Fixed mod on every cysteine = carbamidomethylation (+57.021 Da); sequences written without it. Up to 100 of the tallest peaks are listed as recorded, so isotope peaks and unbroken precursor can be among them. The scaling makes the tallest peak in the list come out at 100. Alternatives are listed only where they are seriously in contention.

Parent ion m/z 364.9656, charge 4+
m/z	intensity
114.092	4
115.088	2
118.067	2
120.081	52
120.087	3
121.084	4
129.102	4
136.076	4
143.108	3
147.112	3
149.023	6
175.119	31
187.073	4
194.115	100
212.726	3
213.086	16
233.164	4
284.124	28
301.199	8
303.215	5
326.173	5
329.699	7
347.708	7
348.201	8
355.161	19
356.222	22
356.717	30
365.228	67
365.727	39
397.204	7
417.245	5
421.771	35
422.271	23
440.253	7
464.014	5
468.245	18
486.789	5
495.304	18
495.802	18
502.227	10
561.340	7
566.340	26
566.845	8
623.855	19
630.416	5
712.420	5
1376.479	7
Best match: IPDAAFIQAARRK (confidence 0.99)
Elemental formula: C65H109N21O17
Mass error: +1.6 ppm
Explained intensity: 52%
Residues the ladder does not order: I1-P2, I7-Q8, A9-R11
Interpreted peaks: y1 (147.112), y2 (303.215), y5 2+ (301.199), y7 2+ (421.771), y8 2+ (495.304), y10 2+ (566.340), y11 2+ (623.855), b3 (326.173), b4 (397.204), b5 (468.245), y1-H2O (129.102), y6-NH3 (712.420), y6-NH3 2+ (356.717), y8-NH3 2+ (486.789), a5 (440.253), internal DA (187.073), internal PD (213.086), internal PDA (284.124), internal PDAA (355.161), internal PDAAF (502.227), immonium F (120.081), immonium F iso1 (121.084), y7 2+ iso1 (422.271), y8 2+ iso1 (495.802), y10 2+ iso1 (566.845)

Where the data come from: Species: Homo sapiens. Digestion: trypsin. Fragmentation = HCD.